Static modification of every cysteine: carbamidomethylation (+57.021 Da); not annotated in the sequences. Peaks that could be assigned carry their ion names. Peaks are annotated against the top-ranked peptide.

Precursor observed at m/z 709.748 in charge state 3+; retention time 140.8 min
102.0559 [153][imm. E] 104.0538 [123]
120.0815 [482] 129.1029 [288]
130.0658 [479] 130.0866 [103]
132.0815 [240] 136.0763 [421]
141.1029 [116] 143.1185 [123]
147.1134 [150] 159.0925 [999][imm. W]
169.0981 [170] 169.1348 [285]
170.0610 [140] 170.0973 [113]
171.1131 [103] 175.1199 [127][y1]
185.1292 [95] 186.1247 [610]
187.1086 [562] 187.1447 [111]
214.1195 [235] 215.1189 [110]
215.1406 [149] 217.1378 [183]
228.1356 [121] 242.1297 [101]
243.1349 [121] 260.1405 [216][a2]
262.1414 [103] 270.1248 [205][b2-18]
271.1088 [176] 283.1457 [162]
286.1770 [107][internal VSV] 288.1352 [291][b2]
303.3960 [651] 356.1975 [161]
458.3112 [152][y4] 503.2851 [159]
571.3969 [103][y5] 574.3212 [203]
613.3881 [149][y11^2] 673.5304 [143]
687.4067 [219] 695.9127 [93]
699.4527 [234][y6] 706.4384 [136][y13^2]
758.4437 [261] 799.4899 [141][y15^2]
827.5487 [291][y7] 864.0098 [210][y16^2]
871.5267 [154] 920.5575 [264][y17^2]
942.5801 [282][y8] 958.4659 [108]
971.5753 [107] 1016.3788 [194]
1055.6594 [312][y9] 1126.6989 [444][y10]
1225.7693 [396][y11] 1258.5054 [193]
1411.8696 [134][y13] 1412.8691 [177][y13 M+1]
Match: WTLESVSVVALDKQLGLLR
Confidence: 99%
Elemental formula: C97H163N25O28
Calculated mass: 2126.2099 Da
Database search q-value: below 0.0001
Protein match: Probable cytochrome P450 12a5, mitochondrial (Cyp12a5, Q9VE01)
Protein positions: 211-229
Order taken from the database: W1-T2, S5-V6, S7-V8, G16-L18

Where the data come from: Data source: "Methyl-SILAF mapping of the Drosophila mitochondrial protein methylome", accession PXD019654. Origin (species): Drosophila melanogaster. The proteins were cleaved with trypsin. Precursor fragmentation: HCD.